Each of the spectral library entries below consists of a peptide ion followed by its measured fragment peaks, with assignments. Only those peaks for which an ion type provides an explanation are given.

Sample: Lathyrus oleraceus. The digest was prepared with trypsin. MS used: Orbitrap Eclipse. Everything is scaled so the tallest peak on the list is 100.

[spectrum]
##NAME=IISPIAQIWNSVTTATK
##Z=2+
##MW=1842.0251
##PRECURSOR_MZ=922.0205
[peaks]
129.102 | 3 (y1-H2O); 147.113 | 3 (y1); 157.097 | 6 (int SP-CO); 183.149 | 25 (int PI-CO); 185.092 | 7 (int SP); 199.181 | 28 (a2); 200.103 | 4 (int AQ); 201.123 | 4 (int IS)
211.144 | 12 (int PI); 227.176 | 15 (b2); 248.161 | 8 (y2); 280.166 | 5 (int ISP-H2O); 282.182 | 14 (int PIA); 298.177 | 14 (int ISP); 313.188 | 7 (int IAQ); 314.208 | 9 (b3)
319.199 | 7 (y3); 369.214 | 15 (int SPIA); 410.241 | 19 (int PIAQ); 411.261 | 6 (b4); 420.246 | 11 (y4); 521.294 | 21 (y5); 523.326 | 14 (int PIAQI); 524.343 | 3 (b5)
595.382 | 4 (b6); 620.361 | 6 (y6); 707.395 | 16 (y7); 709.403 | 3 (int PIAQIW); 723.441 | 9 (b7); 756.909 | 5 (y14-NH3(2+)); 765.422 | 42 (y14(2+)); 799.934 | 3 (y15-H2O(2+))
800.424 | 6 (y15-NH3(2+)); 808.937 | 15 (y15(2+)); 821.438 | 30 (y8); 836.526 | 4 (b8); 989.506 | 5 (y9-H2O); 990.494 | 5 (y9-NH3); 1007.516 | 100 (y9); 1102.586 | 3 (y10-H2O)
1120.600 | 49 (y10); 1230.655 | 5 (y11-H2O); 1231.634 | 11 (y11-NH3); 1248.660 | 43 (y11); 1301.682 | 3 (y12-H2O); 1302.670 | 6 (y12-NH3); 1319.696 | 62 (y12); 1432.779 | 10 (y13)
1529.831 | 21 (y14); 1616.863 | 16 (y15)
Assignment confidence: confident, 99%

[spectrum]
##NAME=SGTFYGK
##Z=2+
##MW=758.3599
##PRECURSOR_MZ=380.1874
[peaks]
74.060 | 17 (T immonium); 84.080 | 63 (K-NH3 immonium); 117.065 | 39 (a2); 120.080 | 57 (F immonium); 129.102 | 65 (y1-H2O); 130.086 | 28 (y1-NH3); 131.081 | 5 (int GT-CO); 136.075 | 32 (Y immonium)
145.061 | 27 (b2); 147.113 | 37 (y1); 159.076 | 5 (int GT); 186.123 | 22 (y2-H2O); 187.107 | 6 (y2-NH3); 204.134 | 99 (y2); 228.098 | 7 (b3-H2O); 246.108 | 7 (b3)
249.123 | 12 (y4-NH3(2+)); 283.144 | 22 (int FY-CO); 311.140 | 5 (int FY); 327.666 | 51 (y6-H2O(2+)); 367.198 | 100 (y3); 514.267 | 44 (y4); 615.315 | 13 (y5); 654.325 | 13 (y6-H2O)
672.335 | 15 (y6)
Assignment confidence: confident, 99%